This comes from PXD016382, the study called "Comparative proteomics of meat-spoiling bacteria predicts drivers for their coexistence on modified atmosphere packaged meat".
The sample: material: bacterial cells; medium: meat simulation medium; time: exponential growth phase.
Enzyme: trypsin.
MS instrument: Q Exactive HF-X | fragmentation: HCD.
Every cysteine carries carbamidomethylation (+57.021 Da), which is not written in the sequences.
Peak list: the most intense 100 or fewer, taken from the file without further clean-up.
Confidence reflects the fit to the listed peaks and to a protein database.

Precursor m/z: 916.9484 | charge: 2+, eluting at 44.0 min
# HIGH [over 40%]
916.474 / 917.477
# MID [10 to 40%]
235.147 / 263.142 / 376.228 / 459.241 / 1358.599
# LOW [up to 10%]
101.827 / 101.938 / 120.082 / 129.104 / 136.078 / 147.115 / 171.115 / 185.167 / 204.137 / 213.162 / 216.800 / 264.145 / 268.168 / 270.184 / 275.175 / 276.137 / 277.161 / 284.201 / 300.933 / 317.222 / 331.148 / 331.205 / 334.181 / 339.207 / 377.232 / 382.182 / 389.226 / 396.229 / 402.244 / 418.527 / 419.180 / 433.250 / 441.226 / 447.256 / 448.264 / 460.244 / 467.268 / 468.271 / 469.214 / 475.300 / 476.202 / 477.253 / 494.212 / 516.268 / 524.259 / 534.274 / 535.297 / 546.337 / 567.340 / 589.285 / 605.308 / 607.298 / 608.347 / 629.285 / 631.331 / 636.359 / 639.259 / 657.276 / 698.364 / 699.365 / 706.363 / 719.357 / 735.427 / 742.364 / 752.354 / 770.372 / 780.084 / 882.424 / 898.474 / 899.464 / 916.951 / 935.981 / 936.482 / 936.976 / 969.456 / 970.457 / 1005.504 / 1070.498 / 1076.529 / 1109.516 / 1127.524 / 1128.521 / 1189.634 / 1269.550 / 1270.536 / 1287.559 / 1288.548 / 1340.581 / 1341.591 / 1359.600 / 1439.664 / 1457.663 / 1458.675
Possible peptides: {"VYIVACGTSYNAGW(+15.99)AGK": "90%"}
Molecular formula: C82H121N21O25S
Calculated monoisotopic mass: 1831.8563 Da
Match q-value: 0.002
Protein's organism: Carnobacterium maltaromaticum
Measured neutral mass: 1831.882 Da
Identified fragments: 129.104 = y1-H2O, 136.078 = Y immonium, 147.115 = y1, 171.115 = internal VA, 185.167 = internal IV-CO, 204.137 = y2, 213.162 = internal IV, 235.147 = a2, 263.142 = b2, 264.145 = b2 isotope, 275.175 = y3, 277.161 = internal YI, 284.201 = internal IVA, 331.148 = internal VAC, 376.228 = b3, 377.232 = b3 isotope, 459.241 = y4-H2O, 460.244 = y4-H2O isotope, 475.300 = b4, 477.253 = y4, 534.274 = y5, 546.337 = b5, 605.308 = y6, 706.363 = b6, 719.357 = y7, 882.424 = y8, 916.951 = precursor²⁺, 969.456 = y9, 970.457 = y9 isotope, 1070.498 = y10, 1109.516 = y11-H2O, 1127.524 = y11, 1128.521 = y11 isotope, 1269.550 = y12-H2O, 1270.536 = y12-NH3, 1287.559 = y12, 1340.581 = y13-H2O, 1341.591 = y13-H2O isotope, 1358.599 = y13, 1359.600 = y13 isotope, 1439.664 = y14-H2O, 1457.663 = y14, 1458.675 = y14 isotope